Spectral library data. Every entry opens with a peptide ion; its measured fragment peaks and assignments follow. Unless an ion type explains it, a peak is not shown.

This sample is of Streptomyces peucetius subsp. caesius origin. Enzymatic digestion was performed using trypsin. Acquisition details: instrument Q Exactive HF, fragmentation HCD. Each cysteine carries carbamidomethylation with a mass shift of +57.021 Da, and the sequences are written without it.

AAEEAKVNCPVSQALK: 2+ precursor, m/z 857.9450
-----
{129.1024, 754} "y1-H2O",
{130.0866, 186} "y1-NH3",
{143.0818, 440} "b2",
{147.1131, 348} "y1",
{200.1397, 220} "internal-AK",
{201.0871, 225} "internal-AE",
{216.0978, 138} "internal-SQ",
{259.0919, 277} "internal-EE",
{260.1964, 350} "y2",
{272.1238, 350} "b3",
{287.1354, 187} "internal-SQA",
{312.1203, 142} "internal-AEE-H2O",
{313.1879, 174} "internal-QAL",
{330.1291, 402} "internal-AEE",
{331.2342, 295} "y3",
{383.1565, 133} "b4-H2O",
{401.1652, 443} "b4",
{459.2953, 134} "y4",
{472.2052, 375} "b5",
{546.3241, 419} "y5",
{600.3017, 118} "b6",
{622.3461, 247} "y11++",
{657.8651, 180} "y12++",
{681.3616, 264} "b7-H2O",
{699.3672, 485} "b7",
{742.4479, 649} "y7",
{813.4077, 152} "b8",
{849.4353, 214} "parent-NH3++",
{902.4752, 357} "y8",
{973.4400, 233} "b9",
{999.4846, 117} "y9-NH3",
{1016.5186, 999} "y9",
{1115.5886, 973} "y10",
{1169.5707, 119} "b11",
{1243.6829, 330} "y11",
{1314.7092, 209} "y12"
-----
ID confidence: 99%

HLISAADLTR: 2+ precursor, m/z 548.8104
-----
{86.0969, 372} "imm(L/I)",
{110.0716, 999} "imm(H)",
{158.0925, 35} "y1-NH3",
{175.1192, 234} "y1",
{187.1433, 114} "internal-LT-CO",
{215.1392, 73} "internal-LT",
{223.1556, 683} "a2",
{251.1504, 651} "b2",
{346.2244, 260} "b3-H2O",
{364.2346, 72} "b3",
{372.2260, 34} "y3-NH3",
{389.2498, 191} "y3",
{539.8042, 37} "parent-H2O++",
{646.3510, 62} "y6",
{733.3861, 377} "y7",
{846.4698, 701} "y8",
{959.5564, 191} "y9"
-----
ID confidence: 99%

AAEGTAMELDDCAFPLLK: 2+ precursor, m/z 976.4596
-----
{143.0816, 140} "b2",
{147.1128, 108} "y1",
{173.0924, 67} "internal-TA",
{183.1492, 89} "internal-PL-CO",
{201.0869, 77} "internal-AE",
{211.1447, 187} "internal-PL",
{215.1398, 74} "internal-EL-CO",
{243.1347, 64} "internal-EL",
{258.1084, 72} "internal-AEG",
{260.1966, 231} "y2",
{324.2278, 117} "internal-PLL",
{373.2821, 72} "y3",
{412.1826, 145} "b5-H2O",
{470.3347, 999} "y4",
{483.2196, 146} "b6-H2O",
{501.2327, 96} "b6",
{617.4001, 105} "y5",
{848.4661, 131} "y7",
{963.4917, 119} "y8",
{1078.5219, 391} "y9",
{1191.6100, 326} "y10",
{1302.6484, 81} "y11-H2O",
{1320.6643, 208} "y11",
{1451.6665, 141} "y12",
{1522.7257, 94} "y13"
-----
ID confidence: 99%